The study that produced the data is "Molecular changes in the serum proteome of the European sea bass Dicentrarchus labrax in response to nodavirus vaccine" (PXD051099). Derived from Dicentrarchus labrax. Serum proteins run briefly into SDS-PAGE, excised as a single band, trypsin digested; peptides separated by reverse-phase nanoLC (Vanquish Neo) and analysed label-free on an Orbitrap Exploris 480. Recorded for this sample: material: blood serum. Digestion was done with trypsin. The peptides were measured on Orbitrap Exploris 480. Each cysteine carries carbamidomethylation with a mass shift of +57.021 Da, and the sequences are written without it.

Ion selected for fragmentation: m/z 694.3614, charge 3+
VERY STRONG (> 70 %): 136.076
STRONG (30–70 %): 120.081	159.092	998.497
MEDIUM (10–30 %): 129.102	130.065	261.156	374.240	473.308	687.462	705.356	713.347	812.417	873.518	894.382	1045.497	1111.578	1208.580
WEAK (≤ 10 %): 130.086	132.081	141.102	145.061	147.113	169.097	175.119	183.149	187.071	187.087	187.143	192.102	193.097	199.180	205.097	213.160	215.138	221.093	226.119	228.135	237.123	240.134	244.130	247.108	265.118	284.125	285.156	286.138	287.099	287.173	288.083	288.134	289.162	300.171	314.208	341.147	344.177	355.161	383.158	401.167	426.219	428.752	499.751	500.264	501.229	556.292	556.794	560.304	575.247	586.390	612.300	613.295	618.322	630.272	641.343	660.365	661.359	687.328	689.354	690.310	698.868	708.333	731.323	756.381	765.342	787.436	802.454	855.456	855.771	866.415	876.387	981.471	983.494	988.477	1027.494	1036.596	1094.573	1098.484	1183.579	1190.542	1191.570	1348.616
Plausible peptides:
1. KGTPSFSPAN[+0.9840]GYWTIVLNK	highly likely, 95%
PTMs: deamidation on N10 | Molecular formula: C97H145N23O28 | Calculated monoisotopic mass: 2080.0629 Da | Precursor error: -0.3 ppm | Backbone bonds with an ion: 11 of 18 | Protein match: B30.2/SPRY domain-containing protein (si:ch211-14a17.10, A0A8P4GA14) | Organism: Dicentrarchus labrax | Neutral mass: 2080.062 Da
Assigned peaks:
147.11,y1 +K
261.16,y2 +N
374.24,y3 +L
473.31,y4 +V
586.39,y5 +I
873.52,y7 +WT
1036.60,y8 +Y
287.17,b3 +KGT
618.32,b6 +PSF
705.36,b7 +S
988.48,b10 +PAN[+0.9840]
1045.50,b11 +G
129.10,y1-H2O
130.09,y1-NH3
244.13,y2-NH3
428.75,y7-NH3^2
169.10,b2-NH3
344.18,b7-H2O^2
1027.49,b11-H2O
1190.54,b12-H2O
187.07,internal AN[+0.9840]
187.14,internal TI-CO
193.10,internal GY-CO
213.16,internal IV
215.14,internal TI
221.09,internal GY
228.14,internal LN
284.13,internal PAN[+0.9840]
286.14,internal TPS
288.13,internal WT
314.21,internal TIV
341.15,internal PAN[+0.9840]G
120.08,Imm-F
136.08,Imm-Y
159.09,Imm-W